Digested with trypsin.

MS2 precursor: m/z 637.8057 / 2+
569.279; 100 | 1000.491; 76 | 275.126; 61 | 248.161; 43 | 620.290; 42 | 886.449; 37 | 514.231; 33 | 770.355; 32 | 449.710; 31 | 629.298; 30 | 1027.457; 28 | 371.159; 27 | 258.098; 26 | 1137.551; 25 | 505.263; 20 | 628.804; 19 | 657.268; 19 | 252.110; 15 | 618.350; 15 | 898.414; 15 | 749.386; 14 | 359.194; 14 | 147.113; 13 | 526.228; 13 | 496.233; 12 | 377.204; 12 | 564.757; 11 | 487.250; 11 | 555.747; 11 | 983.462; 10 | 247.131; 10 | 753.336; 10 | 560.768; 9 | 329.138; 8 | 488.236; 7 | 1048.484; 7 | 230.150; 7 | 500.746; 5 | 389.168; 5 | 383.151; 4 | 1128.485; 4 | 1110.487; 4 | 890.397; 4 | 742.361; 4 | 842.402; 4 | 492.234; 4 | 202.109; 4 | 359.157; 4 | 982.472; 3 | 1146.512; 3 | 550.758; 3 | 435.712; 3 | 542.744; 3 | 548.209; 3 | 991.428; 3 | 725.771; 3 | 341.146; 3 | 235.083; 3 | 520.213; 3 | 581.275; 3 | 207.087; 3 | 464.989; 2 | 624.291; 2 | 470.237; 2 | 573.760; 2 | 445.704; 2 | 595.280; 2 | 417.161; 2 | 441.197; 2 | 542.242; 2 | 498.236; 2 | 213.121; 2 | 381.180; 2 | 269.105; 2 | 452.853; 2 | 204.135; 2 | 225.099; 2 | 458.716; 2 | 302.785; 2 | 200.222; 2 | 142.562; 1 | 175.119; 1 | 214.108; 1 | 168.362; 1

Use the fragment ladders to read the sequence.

A neutral mass of 1273.597 Da follows from the precursor at m/z 637.8057 with charge 2+.

The y-ion series, read from the C-terminus, with a start of 19.018 (water plus a proton):
y1 147.113: +128.095 = K
y2 248.161: +101.048 = T
y3 377.204: +129.043 = E
y4 505.263: +128.059 = Q
y5 618.350: +113.087 = L/I
y6 749.386: +131.036 = M
y7 886.449: +137.063 = H
y8 1000.491: +114.042 = N
y9 1137.551: +137.060 = H
From: last y ion; to: whole peptide (MH+); difference: 137.05 = H

b fragments, read from the N-terminus, starting with one proton (1.007):
b2 275.126: +274.119 = a mass that would fit H + H
b3 389.168: +114.042 = N
b4 526.228: +137.060 = H
b5 657.268: +131.040 = M
b6 770.355: +113.087 = L/I
b7 898.414: +128.059 = Q
b8 1027.457: +129.043 = E
Beyond the last b ion, up to the whole peptide (MH+, less water): 229.14 = possibly K + T

So the match is HHNHMIQETK, and its mass works out to 1273.599 Da. The steps do not tell L from I, so the letters chosen there are not shown by the ladders.

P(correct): 0.99
Peaks accounted for: 147.113 y1; 230.150 y2-H2O; 247.131 a2; 248.161 y2; 252.110 HN internal; 269.105 HM internal; 275.126 b2; 329.138 b5^2; 341.146 QET-H2O internal; 359.157 QET internal; 359.194 y3-H2O; 371.159 b3-H2O; 377.204 y3; 383.151 NHM internal; 389.168 b3; 441.197 b7-NH3^2; 449.710 b7^2; 487.250 y4-H2O; 488.236 y4-NH3; 492.234 y8-NH3^2; 496.233 NHMI internal; 498.236 a4; 500.746 y8^2; 505.263 y4; 514.231 b8^2; 520.213 HNHM internal; 526.228 b4; 555.747 b9-H2O^2; 560.768 y9-NH3^2; 564.757 b9^2; 569.279 y9^2; 618.350 y5; 628.804 prec-H2O^2; 629.298 prec-NH3^2; 657.268 b5; 742.361 a6; 749.386 y6; 770.355 b6; 886.449 y7; 898.414 b7; 982.472 y8-H2O; 983.462 y8-NH3; 1000.491 y8; 1027.457 b8; 1110.487 b9-H2O; 1137.551 y9